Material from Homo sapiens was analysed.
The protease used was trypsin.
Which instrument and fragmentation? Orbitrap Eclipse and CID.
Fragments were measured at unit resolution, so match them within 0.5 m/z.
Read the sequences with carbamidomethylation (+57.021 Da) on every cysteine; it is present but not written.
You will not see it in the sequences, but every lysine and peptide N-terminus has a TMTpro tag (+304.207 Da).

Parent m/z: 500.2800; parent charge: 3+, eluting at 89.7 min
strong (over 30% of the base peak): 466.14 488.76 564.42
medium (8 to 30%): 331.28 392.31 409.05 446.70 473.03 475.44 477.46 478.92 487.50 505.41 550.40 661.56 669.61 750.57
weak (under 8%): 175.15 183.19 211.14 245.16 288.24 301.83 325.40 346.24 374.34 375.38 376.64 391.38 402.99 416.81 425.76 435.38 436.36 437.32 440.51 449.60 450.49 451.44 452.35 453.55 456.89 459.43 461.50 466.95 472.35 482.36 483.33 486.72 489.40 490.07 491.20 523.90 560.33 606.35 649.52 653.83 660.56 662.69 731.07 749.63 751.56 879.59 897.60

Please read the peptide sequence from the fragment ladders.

The neutral mass of the precursor (m/z 500.2800, 3+) is 1497.818 Da.

The y ions, taken from the C-terminus, build up from water plus a proton (19.018):
y 435.38: +416.36 = a gap (residues unknown)
y 550.40: +115.02 = D
y 649.52: +99.12 = V
y 750.57: +101.05 = T
y 897.60: +147.03 = a mass that would fit F, or M(+15.99)
Remainder from the last y ion to MH+: 601.23 = possibly C(+57.02) + H, after taking off the terminal +304.21 (order not shown)

Beginning at a proton (1.007), read the b ions from the N-terminus:
b1 392.31: +391.30 = S with the terminal +304.21
b2 505.41: +113.10 = L/I
b4 749.63: +244.22 = possibly D + E, or F + P, or L/I + M, or M(+15.99) + P (order not shown)

Across the two ladders, b 505.41 to the complement of y 897.60: 96.82 = P

So far the sequence reads SLP<gap 147.03>TVD<gap 416.36>, with masses in place of the unread parts. I and L are not distinguished.

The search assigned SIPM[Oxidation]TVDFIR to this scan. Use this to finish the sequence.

M[Oxidation] accounts for the 147.03 gap (calc. 147.035).
FIR accounts for the 416.36 gap (calc. 416.254).
Whole peptide: calculated 1497.819 Da, measured 1497.818.

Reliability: confident, 99%
Assignments:
392.31 → b1+
416.81 → b5-H2O++
425.76 → b5++
435.38 → y3+
466.14 → b6-H2O++
475.44 → b6++
477.46 → a2+
487.50 → b2-H2O+
488.76 → y8-H2O++
505.41 → b2+
550.40 → y4+
606.35 → b8++
649.52 → y5+
749.63 → b4+
750.57 → y6+
751.56 → y6+ isotope
897.60 → y7+